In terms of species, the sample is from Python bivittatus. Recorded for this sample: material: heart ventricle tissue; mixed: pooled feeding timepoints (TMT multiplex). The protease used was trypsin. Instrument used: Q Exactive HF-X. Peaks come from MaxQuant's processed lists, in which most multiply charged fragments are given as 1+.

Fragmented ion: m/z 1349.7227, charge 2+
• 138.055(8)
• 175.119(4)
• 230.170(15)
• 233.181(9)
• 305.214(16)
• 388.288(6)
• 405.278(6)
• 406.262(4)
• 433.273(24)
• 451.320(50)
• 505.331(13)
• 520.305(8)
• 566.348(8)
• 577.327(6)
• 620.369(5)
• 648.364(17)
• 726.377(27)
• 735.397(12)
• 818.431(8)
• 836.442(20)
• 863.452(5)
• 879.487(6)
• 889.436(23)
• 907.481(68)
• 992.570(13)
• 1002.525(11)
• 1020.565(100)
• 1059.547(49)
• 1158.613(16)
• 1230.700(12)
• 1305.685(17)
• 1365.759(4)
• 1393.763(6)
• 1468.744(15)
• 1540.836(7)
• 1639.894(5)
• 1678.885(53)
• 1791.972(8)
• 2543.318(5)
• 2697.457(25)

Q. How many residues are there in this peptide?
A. Residue count: 19.

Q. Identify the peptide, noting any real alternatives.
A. (tmtpro)-QSGASTALPLYFVGLYC(cam)DK(tmtpro) - high

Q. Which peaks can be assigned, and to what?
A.
- y1 +K(tmtpro), 451.320
- y2 +D, 566.348
- y3 +C(cam), 726.377
- y4 +Y, 889.436
- y5 +L, 1002.525
- y6 +G, 1059.547
- y7 +V, 1158.613
- y8 +F, 1305.685
- y9 +Y, 1468.744
- y11 +PL, 1678.885
- y12 +L, 1791.972
- b1 +(tmtpro)-Q, 433.273
- b2 +S, 520.305
- b3 +G, 577.327
- b4 +A, 648.364
- b5 +S, 735.397
- b6 +T, 836.442
- b7 +A, 907.481
- b8 +L, 1020.565
- b10 +PL, 1230.700
- b11 +Y, 1393.763
- b12 +F, 1540.836
- b13 +V, 1639.894
- b6-H2O, 818.431
- a1, 405.278
- a4, 620.369
- a7, 879.487
- a8, 992.570
- a11, 1365.759
- tag ion, 305.214

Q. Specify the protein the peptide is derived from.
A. Large ribosomal subunit protein mL44 (MRPL44, A0A9F2N925), residues 255 to 273.

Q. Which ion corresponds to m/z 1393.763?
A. m/z 1393.763 = b11; the first 11 residues (QSGASTALPLY), charge 1+.

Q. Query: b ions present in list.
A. b1, b2, b3, b4, b5, b6, b7, b8, b10, b11, b12 and b13.

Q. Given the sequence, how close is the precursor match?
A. The expected m/z is 1349.7239, making the error -0.9 ppm.